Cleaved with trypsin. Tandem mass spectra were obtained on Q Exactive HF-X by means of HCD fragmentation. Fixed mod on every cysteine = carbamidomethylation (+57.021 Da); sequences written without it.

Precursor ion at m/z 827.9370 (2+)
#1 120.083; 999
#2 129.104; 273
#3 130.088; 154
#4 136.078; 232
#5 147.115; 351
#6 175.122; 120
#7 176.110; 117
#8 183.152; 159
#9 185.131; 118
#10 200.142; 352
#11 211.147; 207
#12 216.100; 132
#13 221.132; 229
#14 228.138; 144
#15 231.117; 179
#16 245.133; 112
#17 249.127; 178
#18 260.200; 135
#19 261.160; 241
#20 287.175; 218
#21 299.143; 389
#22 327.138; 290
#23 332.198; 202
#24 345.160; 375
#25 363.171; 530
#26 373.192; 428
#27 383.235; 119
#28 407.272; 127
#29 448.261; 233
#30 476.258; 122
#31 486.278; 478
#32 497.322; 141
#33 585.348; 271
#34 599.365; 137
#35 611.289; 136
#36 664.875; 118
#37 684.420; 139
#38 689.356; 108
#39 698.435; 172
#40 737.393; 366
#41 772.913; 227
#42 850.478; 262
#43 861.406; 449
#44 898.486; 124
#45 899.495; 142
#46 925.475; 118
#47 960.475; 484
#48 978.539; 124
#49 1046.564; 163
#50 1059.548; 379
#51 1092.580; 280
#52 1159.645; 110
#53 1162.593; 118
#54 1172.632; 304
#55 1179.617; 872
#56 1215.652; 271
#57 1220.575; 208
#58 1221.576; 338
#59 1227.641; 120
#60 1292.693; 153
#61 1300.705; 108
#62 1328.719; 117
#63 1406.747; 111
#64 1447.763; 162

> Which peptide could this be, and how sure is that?
FTNISNQLSNEFLK, probability 0.99

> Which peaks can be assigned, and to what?
mz,ion
120.08,Imm-F
1179.62,y10+
363.17,b3+
345.16,b3-H2O+
737.39,y6+
147.12,y1+
1092.58,y9+
129.10,y1-H2O+
850.48,y7+
448.26,a4+
221.13,a2+
231.12,b2-H2O+
249.13,b2+
130.09,y1-NH3+
1292.69,y11+
260.20,y2+
407.27,y3+
978.54,y8+
476.26,b4+
1162.59,y10-NH3+
1406.75,y12+

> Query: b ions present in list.
b2, b3 and b4.

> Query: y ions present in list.
y1, y2, y3, y6, y7, y8, y9, y10, y11 and y12.

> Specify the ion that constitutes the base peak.
Peak at m/z 120.083, assigned Imm-F: the immonium ion of phenylalanine.

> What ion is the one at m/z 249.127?
Peak m/z 249.127 -> b2+: the first 2 residues (FT), charge 1+.